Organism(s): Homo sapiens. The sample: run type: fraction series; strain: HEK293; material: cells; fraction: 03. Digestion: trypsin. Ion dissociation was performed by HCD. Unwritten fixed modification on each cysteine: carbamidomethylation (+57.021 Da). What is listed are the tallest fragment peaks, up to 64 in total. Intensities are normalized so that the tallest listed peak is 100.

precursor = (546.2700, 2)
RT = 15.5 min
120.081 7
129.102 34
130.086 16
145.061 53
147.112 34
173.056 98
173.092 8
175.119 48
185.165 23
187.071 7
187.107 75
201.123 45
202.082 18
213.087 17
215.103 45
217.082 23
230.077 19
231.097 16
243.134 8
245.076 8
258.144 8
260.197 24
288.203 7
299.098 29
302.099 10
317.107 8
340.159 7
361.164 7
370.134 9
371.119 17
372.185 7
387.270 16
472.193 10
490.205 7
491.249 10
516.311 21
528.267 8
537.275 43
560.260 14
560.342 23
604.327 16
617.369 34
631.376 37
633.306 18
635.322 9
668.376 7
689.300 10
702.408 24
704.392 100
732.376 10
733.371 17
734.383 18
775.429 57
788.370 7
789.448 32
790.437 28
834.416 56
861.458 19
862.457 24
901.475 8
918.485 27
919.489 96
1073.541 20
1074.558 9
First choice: (carb)-EGSASTEVLR
Chance of being right: 99%
Alternatives: n/a
Modifications: carbamylation on the N-terminus; Formula: C43H74N14O19; Calculated monoisotopic mass: 1090.5255 Da; From protein: U5 small nuclear ribonucleoprotein 200 kDa helicase (SNRNP200, O75643); Precursor neutral mass: 1090.525 Da; Order taken from the database: none
Matched peaks: a1 = 145.061; b1 = 173.056; y1 = 175.119; a2 = 202.082; int(TE-H2O) = 213.087; b2 = 230.077; int(TE) = 231.097; y2 = 288.203; b3-H2O = 299.098; b3 = 317.107; b4-H2O = 370.134; y3 = 387.270; y4 = 516.311; y5 = 617.369; y6 = 704.392; y7 = 775.429; y8 = 862.457; y9-H2O = 901.475; y9 = 919.489